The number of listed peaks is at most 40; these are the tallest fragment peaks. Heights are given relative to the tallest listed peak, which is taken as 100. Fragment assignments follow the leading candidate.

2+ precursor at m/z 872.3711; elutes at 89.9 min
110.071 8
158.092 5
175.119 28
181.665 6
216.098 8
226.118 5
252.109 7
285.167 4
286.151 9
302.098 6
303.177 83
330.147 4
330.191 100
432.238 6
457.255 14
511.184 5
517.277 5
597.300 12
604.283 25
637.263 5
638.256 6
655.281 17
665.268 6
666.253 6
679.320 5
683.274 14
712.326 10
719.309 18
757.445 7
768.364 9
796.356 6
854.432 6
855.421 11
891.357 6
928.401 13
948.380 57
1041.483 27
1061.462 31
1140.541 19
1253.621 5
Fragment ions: [(110.071, "immonium H"), (158.092, "y(1)-NH3"), (175.119, "y(1)"), (252.109, "int(NH)"), (285.167, "y(2)-H2O"), (286.151, "y(2)-NH3"), (303.177, "y(2)"), (604.283, "y(4)"), (655.281, "a(7)"), (665.268, "b(7)-H2O"), (683.274, "b(7)"), (719.309, "y(5)"), (768.364, "a(8)"), (796.356, "b(8)"), (891.357, "y(7)"), (948.380, "y(8)"), (1061.462, "y(9)")]
Candidate: ATSGDNHLGGDDWDQR
Certainty: fairly high, 90%
Lower-ranked matches: none found
Mods: none
Elemental formula: C70H102N24O29
Monoisotopic mass: 1742.7245 Da
Precursor mass error: +1.8 ppm
Intensity explained: 53%
Backbone bonds with an ion: 7 of 15
Protein: Chaperone protein DnaK (dnaK, P9WMJ9)
Organism: Mycobacterium tuberculosis
Measured neutral mass: 1742.728 Da
Stretches of unproven order: A1-H7, G10-D11, W13-D14

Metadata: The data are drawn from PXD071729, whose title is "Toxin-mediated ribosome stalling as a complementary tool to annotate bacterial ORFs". The sample derives from Mycobacterium tuberculosis H37Rv. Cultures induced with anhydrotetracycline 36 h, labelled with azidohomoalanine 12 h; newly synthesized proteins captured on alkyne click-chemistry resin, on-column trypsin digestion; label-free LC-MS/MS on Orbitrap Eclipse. The digesting enzyme was trypsin. Acquisition instrument: Orbitrap Eclipse.